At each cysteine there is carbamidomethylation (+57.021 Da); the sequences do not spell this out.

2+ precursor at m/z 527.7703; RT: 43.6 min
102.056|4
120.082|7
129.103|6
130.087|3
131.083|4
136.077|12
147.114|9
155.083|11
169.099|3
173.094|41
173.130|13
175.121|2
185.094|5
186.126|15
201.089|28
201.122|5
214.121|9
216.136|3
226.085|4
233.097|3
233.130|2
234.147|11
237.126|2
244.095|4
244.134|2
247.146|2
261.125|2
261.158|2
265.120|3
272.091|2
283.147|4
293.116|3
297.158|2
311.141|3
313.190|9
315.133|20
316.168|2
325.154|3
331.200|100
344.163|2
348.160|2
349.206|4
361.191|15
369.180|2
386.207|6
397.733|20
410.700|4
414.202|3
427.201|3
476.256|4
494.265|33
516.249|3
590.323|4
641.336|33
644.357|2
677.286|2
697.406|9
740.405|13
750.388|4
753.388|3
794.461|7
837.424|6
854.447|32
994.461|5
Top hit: AENVFYPSK
Chance of being right: 99%
Next best: none
Modifications: none
Matched intensity: 77%
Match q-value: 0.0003
Neutral mass: 1053.526 Da
Order not shown by the fragments: A1-E2
Peak labels:
immonium E: 102.056
immonium F: 120.082
y1-H2O: 129.103
y1-NH3: 130.087
immonium Y: 136.077
y1: 147.114
a2: 173.094
int(PS): 185.094
int(NV-CO): 186.126
b2: 201.089
int(NV): 214.121
y2-H2O: 216.136
int(EN-H2O): 226.085
int(YP-CO): 233.130
y2: 234.147
int(EN): 244.095
int(VF): 247.146
int(YP): 261.125
int(FY-CO): 283.147
int(FY): 311.141
y3-H2O: 313.190
b3: 315.133
y3: 331.200
int(YPS): 348.160
int(NVF): 361.191
a4: 386.207
b4: 414.202
y4-H2O: 476.256
y4: 494.265
y5: 641.336
y6: 740.405
y7-NH3: 837.424
y7: 854.447

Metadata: Digestion: trypsin. The spectra come from Orbitrap Fusion Lumos, and fragmentation was by HCD.